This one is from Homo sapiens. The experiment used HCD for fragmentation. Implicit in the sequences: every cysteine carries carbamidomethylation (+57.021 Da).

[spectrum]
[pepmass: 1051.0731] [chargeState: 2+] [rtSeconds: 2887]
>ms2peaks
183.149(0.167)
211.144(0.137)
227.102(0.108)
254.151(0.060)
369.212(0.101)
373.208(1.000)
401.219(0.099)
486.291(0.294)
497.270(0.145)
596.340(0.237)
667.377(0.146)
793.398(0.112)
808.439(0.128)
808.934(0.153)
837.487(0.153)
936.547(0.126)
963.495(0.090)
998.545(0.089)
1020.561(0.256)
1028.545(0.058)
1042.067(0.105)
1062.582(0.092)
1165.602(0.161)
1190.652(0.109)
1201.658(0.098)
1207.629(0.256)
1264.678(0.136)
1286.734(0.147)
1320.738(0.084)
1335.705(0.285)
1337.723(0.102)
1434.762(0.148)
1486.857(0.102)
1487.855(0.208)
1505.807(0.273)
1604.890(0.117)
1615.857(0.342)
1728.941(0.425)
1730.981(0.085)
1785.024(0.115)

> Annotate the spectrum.
373.21 (y(3) +PEK) | 486.29 (y(4) +I) | 1028.55 (y(8)) | 1165.60 (y(9) +H) | 1264.68 (y(10) +V) | 1335.71 (y(11) +A) | 1434.76 (y(12) +V) | 1505.81 (y(13) +A) | 1604.89 (y(14) +V) | 211.14 (b(2) +PL) | 369.21 (b(4) +GT) | 497.27 (b(5) +Q) | 596.34 (b(6) +V) | 667.38 (b(7) +A) | 837.49 (b(9) +VA) | 936.55 (b(10) +V) | 1201.66 (b(12) +HQ) | 1615.86 (b(15) +WLD) | 808.44 (b(15)^2+) | 1728.94 (b(16) +I) | 183.15 (a(2)) | 1042.07 (parent-H2O^2+) | 227.10 (int(PE)) | 808.93 (b(15)^2+ 13C)

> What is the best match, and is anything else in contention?
1. PLGTQVAVAVHQWLDIPEK (very high, 99%)

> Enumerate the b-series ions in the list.
b2, b4, b5, b6, b7, b9, b10, b12, b15 and b16.

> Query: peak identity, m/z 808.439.
The ion observed at m/z 808.439 is b(15)^2+. It represents the first 15 residues (PLGTQVAVAVHQWLD), charge 2+.